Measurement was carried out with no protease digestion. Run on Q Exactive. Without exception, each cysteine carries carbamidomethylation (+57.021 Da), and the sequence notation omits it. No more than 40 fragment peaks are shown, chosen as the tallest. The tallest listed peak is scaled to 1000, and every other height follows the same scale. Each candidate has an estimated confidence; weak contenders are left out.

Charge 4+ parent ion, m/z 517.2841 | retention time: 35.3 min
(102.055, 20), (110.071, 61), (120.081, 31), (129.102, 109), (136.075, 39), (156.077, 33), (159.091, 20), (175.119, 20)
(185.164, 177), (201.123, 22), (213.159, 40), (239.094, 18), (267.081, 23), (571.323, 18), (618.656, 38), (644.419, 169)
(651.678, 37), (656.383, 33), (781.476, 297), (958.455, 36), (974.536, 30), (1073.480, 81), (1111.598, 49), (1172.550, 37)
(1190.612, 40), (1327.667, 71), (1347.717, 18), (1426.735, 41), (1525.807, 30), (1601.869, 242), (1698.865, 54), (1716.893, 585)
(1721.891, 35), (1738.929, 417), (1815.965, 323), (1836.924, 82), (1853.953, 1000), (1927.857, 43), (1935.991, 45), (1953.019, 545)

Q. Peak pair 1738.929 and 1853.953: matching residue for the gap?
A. The gap comes to 115.024. The residue that fits is aspartate (D), residue mass 115.027.

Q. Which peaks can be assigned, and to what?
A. {"y1 +H": 156.077, "y6": 781.476, "y9 +TND": 1111.598, "y11 +SE": 1327.667, "y12 +V": 1426.735, "y13 +V": 1525.807, "y15 +GR": 1738.929, "y16 +D": 1853.953, "y16+++": 618.656, "y17 +V": 1953.019, "y17+++": 651.678, "b2 +IV": 213.159, "y15-NH3": 1721.891, "y16-NH3": 1836.924, "y17-NH3": 1935.991, "a2": 185.164, "E immonium": 102.055, "H immonium": 110.071}

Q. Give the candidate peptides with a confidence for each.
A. IVDGRVVSETNDTRVLRH, secure, 99%